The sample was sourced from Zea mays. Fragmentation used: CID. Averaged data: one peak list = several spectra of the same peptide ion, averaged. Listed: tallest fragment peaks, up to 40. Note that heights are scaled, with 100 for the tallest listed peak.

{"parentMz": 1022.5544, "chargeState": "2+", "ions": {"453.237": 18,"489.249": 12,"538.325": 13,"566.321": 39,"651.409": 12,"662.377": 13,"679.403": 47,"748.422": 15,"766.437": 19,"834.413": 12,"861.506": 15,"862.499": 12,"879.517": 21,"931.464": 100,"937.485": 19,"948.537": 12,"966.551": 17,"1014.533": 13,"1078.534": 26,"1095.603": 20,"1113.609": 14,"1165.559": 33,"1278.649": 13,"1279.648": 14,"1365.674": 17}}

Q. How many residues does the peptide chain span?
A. 19 residues long.

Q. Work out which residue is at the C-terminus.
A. R (arginine).

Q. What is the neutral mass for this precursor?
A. 2043.094 Da, calculated as (m/z − 1.00728) × 2.

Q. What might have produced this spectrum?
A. LGPNALLSLSFPPTFWAGR
Reliability: 99%

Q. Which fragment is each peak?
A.
y4 489.249
y7 834.413
y8 931.464
y9 1078.534
y10 1165.559
y11 1278.649
y12 1365.674
y17²⁺ 937.485
b5 453.237
b6 566.321
b7 679.403
b8 766.437
b9 879.517
b10 966.551
b11 1113.609
b7-NH3 662.377
b8-H2O 748.422
b9-H2O 861.506
b10-H2O 948.537
b11-H2O 1095.603
a6 538.325
a7 651.409
b9-H2O 13C 862.499
y11 13C 1279.648

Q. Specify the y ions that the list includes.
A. y4, y7, y8, y9, y10, y11, y12 and y17.

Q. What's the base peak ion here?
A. The peak at m/z 931.464 is the ion y8, which here means the last 8 residues (PPTFWAGR), charge 1+.

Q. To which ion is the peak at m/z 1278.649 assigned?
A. m/z 1278.649, ion y11, the last 11 residues (LSFPPTFWAGR), charge 1+.